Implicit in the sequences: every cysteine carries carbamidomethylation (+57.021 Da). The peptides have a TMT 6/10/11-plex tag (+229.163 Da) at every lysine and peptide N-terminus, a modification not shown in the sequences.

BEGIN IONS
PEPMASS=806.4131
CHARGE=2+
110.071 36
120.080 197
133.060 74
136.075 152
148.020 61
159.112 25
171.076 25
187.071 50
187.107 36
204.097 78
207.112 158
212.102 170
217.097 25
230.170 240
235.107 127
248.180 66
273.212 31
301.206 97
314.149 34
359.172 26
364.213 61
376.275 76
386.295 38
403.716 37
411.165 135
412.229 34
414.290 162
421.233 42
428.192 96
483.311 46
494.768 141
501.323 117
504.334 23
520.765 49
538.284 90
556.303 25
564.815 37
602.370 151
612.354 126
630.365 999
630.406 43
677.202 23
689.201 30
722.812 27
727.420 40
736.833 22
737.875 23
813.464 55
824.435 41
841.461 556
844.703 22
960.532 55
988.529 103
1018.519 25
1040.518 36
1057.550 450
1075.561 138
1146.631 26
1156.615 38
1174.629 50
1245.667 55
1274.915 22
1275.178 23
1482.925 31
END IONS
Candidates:
  AISEPNFSVAYAN (0.99)
Molecular formula: C70[13C]4H111N16[15N]O23; Calculated mass: 1610.8143 Da; Mass error: -1.7 ppm; Cleavages seen: 12 of 12; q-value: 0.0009; Protein match: Eukaryotic translation initiation factor 4 gamma 1 (Eif4g1, Q6NZJ6); Taxon: Mus musculus; Neutral mass: 1610.812 Da; Specificity: one end was not made by the enzyme; Order taken from the database: none
Matched peaks:
b4	630.365
b6	841.461
b8-H2O	1057.550
tag ion	230.170
imm(F)	120.080
int PN	212.102
b2	414.290
int FS-CO	207.112
imm(Y)	136.075
a4	602.370
b8	1075.561
int FS	235.107
b4-H2O	612.354
b3	501.323
b7	988.529
b1	301.206
y2	204.097
y1	133.060
b10	1245.667
a6	813.464
a7	960.532
y2-NH3	187.071
b9	1174.629
b3-H2O	483.311
b6-NH3	824.435
b5	727.420
a2	386.295
b9-H2O	1156.615
int SV	187.107
a1	273.212
a9	1146.631
int PNF	359.172
int SV-CO	159.112
int FS-H2O	217.097

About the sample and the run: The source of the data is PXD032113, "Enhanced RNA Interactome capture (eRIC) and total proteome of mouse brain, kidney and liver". The biological source of the sample is Mus musculus. Experimental condition: strain: C57BL/6J; genotype: wild type. Digestion was done with trypsin. The instrument used was Orbitrap Fusion Lumos.